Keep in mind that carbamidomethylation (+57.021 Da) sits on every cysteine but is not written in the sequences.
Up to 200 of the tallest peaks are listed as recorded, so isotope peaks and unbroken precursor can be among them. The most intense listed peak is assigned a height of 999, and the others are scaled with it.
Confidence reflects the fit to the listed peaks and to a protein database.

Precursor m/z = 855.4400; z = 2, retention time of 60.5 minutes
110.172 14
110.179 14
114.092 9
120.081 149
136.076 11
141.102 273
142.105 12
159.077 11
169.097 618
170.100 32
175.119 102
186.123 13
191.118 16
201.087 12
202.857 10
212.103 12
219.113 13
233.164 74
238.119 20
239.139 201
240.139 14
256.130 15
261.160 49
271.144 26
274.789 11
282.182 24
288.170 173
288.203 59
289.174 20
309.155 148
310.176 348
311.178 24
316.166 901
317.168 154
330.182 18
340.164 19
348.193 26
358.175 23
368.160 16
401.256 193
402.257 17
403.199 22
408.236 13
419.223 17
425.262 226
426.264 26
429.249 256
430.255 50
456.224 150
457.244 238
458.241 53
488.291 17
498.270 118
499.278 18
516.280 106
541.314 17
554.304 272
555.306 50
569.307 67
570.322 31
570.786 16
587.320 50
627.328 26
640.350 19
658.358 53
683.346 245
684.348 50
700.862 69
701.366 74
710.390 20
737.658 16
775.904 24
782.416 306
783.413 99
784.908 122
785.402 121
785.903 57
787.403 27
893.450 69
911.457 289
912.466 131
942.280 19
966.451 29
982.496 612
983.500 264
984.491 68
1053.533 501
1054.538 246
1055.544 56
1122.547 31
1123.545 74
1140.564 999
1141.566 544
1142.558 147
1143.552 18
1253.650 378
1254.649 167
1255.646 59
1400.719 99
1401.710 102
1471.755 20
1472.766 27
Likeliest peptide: (ac)-VPAFLSAAEVEEHLR
Match probability: 90%
Modifications: acetylation on the N-terminus
Monoisotopic mass: 1708.8784 Da
Precursor error: -7.6 ppm
Share of listed intensity explained: 84%
Cleavages seen: 14 of 14
From protein: Ketimine reductase mu-crystallin (CRYM, Q14894)
Location: 4-18
Taxon: Homo sapiens
Measured neutral mass: 1708.865 Da
Ions assigned:
175.119 → y1 +R
288.203 → y2 +L
425.262 → y3 +H
554.304 → y4 +E
683.346 → y5 +E
782.416 → y6 +V
911.457 → y7 +E
982.496 → y8 +A
1053.533 → y9 +A
1140.564 → y10 +S
570.786 → y10(2+)
1253.650 → y11 +L
627.328 → y11(2+)
1400.719 → y12 +F
700.862 → y12(2+)
1471.755 → y13 +A
784.908 → y14(2+) +P
239.139 → b2 +(ac)-VP
310.176 → b3 +A
457.244 → b4 +F
408.236 → y3-NH3
893.450 → y7-H2O
1122.547 → y10-H2O
1123.545 → y10-NH3
775.904 → y14-H2O(2+)
710.390 → b7-H2O
114.092 → a1
282.182 → a3
429.249 → a4
141.102 → int PA-CO
159.077 → int SA
169.097 → int PA
191.118 → int AF-CO
201.087 → int AE
219.113 → int AF
233.164 → int FL-CO
261.160 → int FL
316.166 → int PAF
330.182 → int FLS-H2O
348.193 → int FLS
516.280 → int PAFLS
587.320 → int PAFLSA
120.081 → immonium F
142.105 → int PA-CO iso1
170.100 → int PA iso1
311.178 → b3 iso1
317.168 → int PAF iso1
426.264 → y3 iso1
430.255 → a4 iso1
555.306 → y4 iso1
684.348 → y5 iso1
701.366 → y12(2+) iso1
783.413 → y6 iso1
912.466 → y7 iso1
983.500 → y8 iso1
1054.538 → y9 iso1
1055.544 → y9 iso2
1141.566 → y10 iso1
1254.649 → y11 iso1
1255.646 → y11 iso2
1472.766 → y13 iso1

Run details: Species: Homo sapiens. Protein digestion was performed with trypsin. Method used for fragmentation: HCD.